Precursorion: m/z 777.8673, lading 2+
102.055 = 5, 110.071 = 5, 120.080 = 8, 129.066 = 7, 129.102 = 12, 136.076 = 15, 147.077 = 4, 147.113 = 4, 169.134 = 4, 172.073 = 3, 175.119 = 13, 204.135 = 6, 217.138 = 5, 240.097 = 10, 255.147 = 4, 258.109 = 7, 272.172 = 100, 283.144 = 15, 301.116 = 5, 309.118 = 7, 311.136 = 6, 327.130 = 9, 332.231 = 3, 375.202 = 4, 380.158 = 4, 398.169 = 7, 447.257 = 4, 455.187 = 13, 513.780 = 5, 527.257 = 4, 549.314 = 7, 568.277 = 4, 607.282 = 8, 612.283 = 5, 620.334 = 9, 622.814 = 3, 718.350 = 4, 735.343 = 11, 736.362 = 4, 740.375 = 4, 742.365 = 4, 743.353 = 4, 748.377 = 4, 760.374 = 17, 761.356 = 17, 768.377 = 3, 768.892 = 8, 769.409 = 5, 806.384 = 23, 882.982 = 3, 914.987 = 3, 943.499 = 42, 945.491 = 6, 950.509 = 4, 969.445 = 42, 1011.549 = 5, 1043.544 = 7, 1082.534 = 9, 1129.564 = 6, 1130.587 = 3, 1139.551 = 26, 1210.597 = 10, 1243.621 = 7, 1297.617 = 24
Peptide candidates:
1. EQSAGLYAQTMAER 0.99
Modified residues: none
Chemical formula: C64H103N19O24S
Calculated mass: 1553.7144 Da
Error: +3.6 ppm
Cleavages seen: 10 of 13
Source protein: Peptidase S15 (Amuc_1801, B2UN08)
Location: 99-112
Species: Akkermansia muciniphila
Observed mass: 1553.720 Da
Order not shown by the fragments: E1-Q2, T10-M11, A12-E13
What each peak is: y1 (175.12), y3 (375.20), y5 (607.28), y6 (735.34), y7 (806.38), y8 (969.45), y9 (1082.53), y10 (1139.55), y11 (1210.60), y12 (1297.62), b2 (258.11), b2-H2O (240.10), b3-H2O (327.13), b4-H2O (398.17), b5-H2O (455.19), b6-H2O (568.28), a1 (102.06), imm Y (136.08)

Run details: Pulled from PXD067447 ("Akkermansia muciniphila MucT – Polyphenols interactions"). The sample originates from Akkermansia muciniphila ATCC BAA-835. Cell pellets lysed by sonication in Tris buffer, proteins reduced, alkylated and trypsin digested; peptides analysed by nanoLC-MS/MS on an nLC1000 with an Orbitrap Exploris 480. The enzyme used for digestion was trypsin. Spectra were acquired by HCD fragmentation; the instrument was Orbitrap Exploris 480.